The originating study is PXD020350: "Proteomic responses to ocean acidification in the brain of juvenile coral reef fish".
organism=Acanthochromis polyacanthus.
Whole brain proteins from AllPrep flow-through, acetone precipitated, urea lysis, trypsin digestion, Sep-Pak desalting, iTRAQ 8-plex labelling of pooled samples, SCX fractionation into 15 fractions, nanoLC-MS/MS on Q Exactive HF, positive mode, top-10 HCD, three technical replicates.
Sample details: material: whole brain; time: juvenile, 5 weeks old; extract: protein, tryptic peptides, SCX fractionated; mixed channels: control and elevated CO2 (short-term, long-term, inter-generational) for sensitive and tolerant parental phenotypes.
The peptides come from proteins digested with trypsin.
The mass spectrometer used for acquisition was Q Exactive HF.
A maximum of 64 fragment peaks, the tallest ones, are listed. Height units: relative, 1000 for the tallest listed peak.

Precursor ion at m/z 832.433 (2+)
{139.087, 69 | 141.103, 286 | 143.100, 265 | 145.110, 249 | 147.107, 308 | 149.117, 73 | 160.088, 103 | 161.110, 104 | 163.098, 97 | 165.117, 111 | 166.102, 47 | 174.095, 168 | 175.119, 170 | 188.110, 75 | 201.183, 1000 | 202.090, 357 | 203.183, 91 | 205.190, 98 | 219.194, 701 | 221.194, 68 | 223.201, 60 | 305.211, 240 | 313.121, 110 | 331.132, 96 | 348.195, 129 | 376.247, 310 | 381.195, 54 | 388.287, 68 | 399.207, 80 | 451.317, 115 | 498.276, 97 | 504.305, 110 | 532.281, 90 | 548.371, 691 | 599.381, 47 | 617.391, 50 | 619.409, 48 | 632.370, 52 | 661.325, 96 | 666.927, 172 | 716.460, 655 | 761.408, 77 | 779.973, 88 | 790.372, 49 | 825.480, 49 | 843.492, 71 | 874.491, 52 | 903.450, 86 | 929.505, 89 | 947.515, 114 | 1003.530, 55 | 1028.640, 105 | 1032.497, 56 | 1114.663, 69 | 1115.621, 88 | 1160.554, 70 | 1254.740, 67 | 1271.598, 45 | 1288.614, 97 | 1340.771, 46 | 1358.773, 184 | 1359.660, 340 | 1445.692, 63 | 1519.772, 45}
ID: [iTRAQ8plex]-AQQELEEQTQR
Confidence: 0.90
Formula: C61[13C]7H114N21[15N]O26
Backbone bonds with an ion: 8 of 10
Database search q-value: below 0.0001
Taxon: Acanthochromis polyacanthus
Observed mass: 1662.851 Da
Annotation:
{139.087, 69 "?" | 141.103, 286 "?" | 143.100, 265 "?" | 145.110, 249 "?" | 147.107, 308 "?" | 149.117, 73 "?" | 160.088, 103 "?" | 161.110, 104 "?" | 163.098, 97 "?" | 165.117, 111 "?" | 166.102, 47 "?" | 174.095, 168 "?" | 175.119, 170 "y1" | 188.110, 75 "?" | 201.183, 1000 "?" | 202.090, 357 "?" | 203.183, 91 "?" | 205.190, 98 "?" | 219.194, 701 "?" | 221.194, 68 "?" | 223.201, 60 "?" | 305.211, 240 "whole tag" | 313.121, 110 "?" | 331.132, 96 "?" | 348.195, 129 "?" | 376.247, 310 "b1" | 381.195, 54 "?" | 388.287, 68 "?" | 399.207, 80 "?" | 451.317, 115 "?" | 498.276, 97 "?" | 504.305, 110 "b2" | 532.281, 90 "y4" | 548.371, 691 "?" | 599.381, 47 "?" | 617.391, 50 "?" | 619.409, 48 "?" | 632.370, 52 "b3" | 661.325, 96 "y5" | 666.927, 172 "?" | 716.460, 655 "?" | 761.408, 77 "b4" | 779.973, 88 "?" | 790.372, 49 "y6" | 825.480, 49 "?" | 843.492, 71 "?" | 874.491, 52 "b5" | 903.450, 86 "y7" | 929.505, 89 "?" | 947.515, 114 "?" | 1003.530, 55 "b6" | 1028.640, 105 "?" | 1032.497, 56 "y8" | 1114.663, 69 "?" | 1115.621, 88 "?" | 1160.554, 70 "y9" | 1254.740, 67 "?" | 1271.598, 45 "y10-NH3" | 1288.614, 97 "y10" | 1340.771, 46 "?" | 1358.773, 184 "?" | 1359.660, 340 "?" | 1445.692, 63 "?" | 1519.772, 45 "?"}